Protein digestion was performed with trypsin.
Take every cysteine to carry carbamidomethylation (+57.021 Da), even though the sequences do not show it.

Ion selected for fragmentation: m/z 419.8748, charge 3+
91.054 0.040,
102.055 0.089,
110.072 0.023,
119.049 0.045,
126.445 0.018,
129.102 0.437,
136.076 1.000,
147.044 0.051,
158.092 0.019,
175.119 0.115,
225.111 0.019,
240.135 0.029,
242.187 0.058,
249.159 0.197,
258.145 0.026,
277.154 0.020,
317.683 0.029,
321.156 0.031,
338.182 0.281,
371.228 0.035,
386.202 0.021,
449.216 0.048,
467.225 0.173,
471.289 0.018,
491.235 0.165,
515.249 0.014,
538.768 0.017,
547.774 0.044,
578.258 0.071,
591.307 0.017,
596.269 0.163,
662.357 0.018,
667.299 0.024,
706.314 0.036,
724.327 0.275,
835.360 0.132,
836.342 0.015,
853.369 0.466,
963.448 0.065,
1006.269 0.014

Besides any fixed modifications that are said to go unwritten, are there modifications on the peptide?
No, none.

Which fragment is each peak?
  175.12 y1 +R
  338.18 y2 +Y
  467.23 y3 +E
  596.27 y4 +E
  667.30 y5 +A
  724.33 y6 +G
  853.37 y7 +E
  491.24 y8^2 +K
  547.77 y9^2 +L
  277.15 b2 +YL
  591.31 b5 +KEG
  662.36 b6 +A
  158.09 y1-NH3
  321.16 y2-NH3
  449.22 y3-H2O
  225.11 y3-H2O^2
  578.26 y4-H2O
  706.31 y6-H2O
  835.36 y7-H2O
  836.34 y7-NH3
  963.45 y8-H2O
  538.77 y9-H2O^2
  249.16 a2
  240.14 internal-KE-H2O
  242.19 internal-LK
  258.15 internal-KE
  371.23 internal-LKE
  386.20 internal-KEGA
  102.06 immonium E
  136.08 immonium Y

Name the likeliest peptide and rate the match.
YLKEGAEEYR [secure]

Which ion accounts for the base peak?
Assignment for m/z 136.076: immonium Y, i.e. the immonium ion of tyrosine.